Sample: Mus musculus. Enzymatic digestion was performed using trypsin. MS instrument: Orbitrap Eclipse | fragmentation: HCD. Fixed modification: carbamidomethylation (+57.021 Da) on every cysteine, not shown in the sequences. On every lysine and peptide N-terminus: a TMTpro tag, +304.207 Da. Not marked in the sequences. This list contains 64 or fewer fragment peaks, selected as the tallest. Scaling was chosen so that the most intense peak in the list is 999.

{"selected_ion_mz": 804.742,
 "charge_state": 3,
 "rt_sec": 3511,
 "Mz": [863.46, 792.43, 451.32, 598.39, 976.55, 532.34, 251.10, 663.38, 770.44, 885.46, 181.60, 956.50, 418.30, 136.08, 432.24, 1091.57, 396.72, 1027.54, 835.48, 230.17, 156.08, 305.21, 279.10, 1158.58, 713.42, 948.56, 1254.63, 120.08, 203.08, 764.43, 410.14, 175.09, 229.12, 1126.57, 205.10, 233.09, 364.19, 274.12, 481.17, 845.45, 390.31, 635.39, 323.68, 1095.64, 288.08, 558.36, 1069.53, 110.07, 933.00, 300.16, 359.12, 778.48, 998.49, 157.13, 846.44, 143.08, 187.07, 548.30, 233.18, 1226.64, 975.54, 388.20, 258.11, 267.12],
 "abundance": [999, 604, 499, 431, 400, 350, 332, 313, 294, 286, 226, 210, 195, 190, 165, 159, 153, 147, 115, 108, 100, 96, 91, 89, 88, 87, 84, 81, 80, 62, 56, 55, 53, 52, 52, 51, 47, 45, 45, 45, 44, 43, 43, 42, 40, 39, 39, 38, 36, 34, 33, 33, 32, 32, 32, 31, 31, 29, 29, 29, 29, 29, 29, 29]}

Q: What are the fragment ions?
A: 863.46 (b5) | 792.43 (b4) | 451.32 (y1) | 598.39 (y2) | 976.55 (b6) | 532.34 (b2) | 251.10 (internal N(+0.98)Y-CO) | 663.38 (b3) | 770.44 (y4) | 885.46 (y5) | 956.50 (y6) | 418.30 (b1) | 136.08 (immonium Y) | 1091.57 (b7) | 1027.54 (y7) | 305.21 (whole tag) | 279.10 (internal N(+0.98)Y) | 1158.58 (y8) | 713.42 (y3) | 1254.63 (b8) | 120.08 (immonium F) | 203.08 (internal MA) | 764.43 (a4) | 410.14 (internal N(+0.98)YM) | 175.09 (internal MA-CO) | 229.12 (internal IN(+0.98)) | 274.12 (internal MAA) | 481.17 (internal N(+0.98)YMA) | 845.45 (b5-H2O) | 390.31 (a1) | 635.39 (a3) | 288.08 (internal DGD) | 300.16 (internal AIN(+0.98)) | 359.12 (internal ADGD) | 846.44 (b5-NH3) | 143.08 (internal AA) | 187.07 (internal AD) | 1226.64 (a8) | 258.11 (internal AAD)

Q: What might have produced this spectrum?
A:
1) LNMEAIN(+0.98)YMAADGDFK (very strong, 99%)

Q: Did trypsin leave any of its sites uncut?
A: No, none.

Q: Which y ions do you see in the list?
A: y1, y2, y3, y4, y5, y6, y7 and y8.

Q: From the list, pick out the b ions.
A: b1, b2, b3, b4, b5, b6, b7 and b8.

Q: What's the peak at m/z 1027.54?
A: It is y7 at m/z 1027.54: the last 7 residues (AADGDFK), charge 1+.